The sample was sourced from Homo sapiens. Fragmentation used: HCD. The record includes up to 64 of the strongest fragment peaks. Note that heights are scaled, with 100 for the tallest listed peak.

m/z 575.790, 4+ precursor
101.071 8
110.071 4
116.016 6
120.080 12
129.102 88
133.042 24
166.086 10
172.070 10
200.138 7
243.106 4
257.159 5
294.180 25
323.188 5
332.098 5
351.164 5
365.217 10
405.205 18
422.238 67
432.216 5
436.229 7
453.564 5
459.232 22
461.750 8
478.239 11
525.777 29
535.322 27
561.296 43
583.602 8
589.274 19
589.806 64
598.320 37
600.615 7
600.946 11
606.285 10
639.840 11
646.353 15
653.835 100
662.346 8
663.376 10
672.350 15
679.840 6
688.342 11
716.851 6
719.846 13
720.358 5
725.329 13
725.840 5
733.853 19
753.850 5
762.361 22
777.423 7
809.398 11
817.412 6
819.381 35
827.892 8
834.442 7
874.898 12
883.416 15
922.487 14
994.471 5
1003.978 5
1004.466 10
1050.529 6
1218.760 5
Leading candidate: (carb)-MREIVHLQAGQC(cam)GNQIGAKF, probability 0.50; (carb)-MREIVHIQAGQC(cam)GNQIGAKF, probability 0.50
Leucine and isoleucine cannot be told apart here.
Measured neutral mass: 2299.131 Da
Peaks accounted for (best match): 166.086 y1; 294.180 y2; 365.217 y3; 422.238 y4; 535.322 y5; 663.376 y6; 777.423 y7; 834.442 y8; 994.471 y9; 672.350 b5; 809.398 b6; 405.205 b6 2+; 922.487 b7; 461.750 b7 2+; 525.777 b8 2+; 561.296 b9 2+; 589.806 b10 2+; 653.835 b11 2+; 436.229 b11 3+; 733.853 b12 2+; 762.361 b13 2+; 819.381 b14 2+; 883.416 b15 2+; 589.274 b15 3+; 1003.978 b18 2+; 646.353 y6-NH3; 817.412 y8-NH3; 725.329 b12-NH3 2+; 753.850 b13-NH3 2+; 874.898 b15-NH3 2+; 172.070 internal GN; 200.138 internal AK; 243.106 internal NQ; 257.159 internal GAK; 332.098 internal C(cam)GN; 101.071 immonium Q; 110.071 immonium H; 120.080 immonium F; 133.042 immonium C(cam)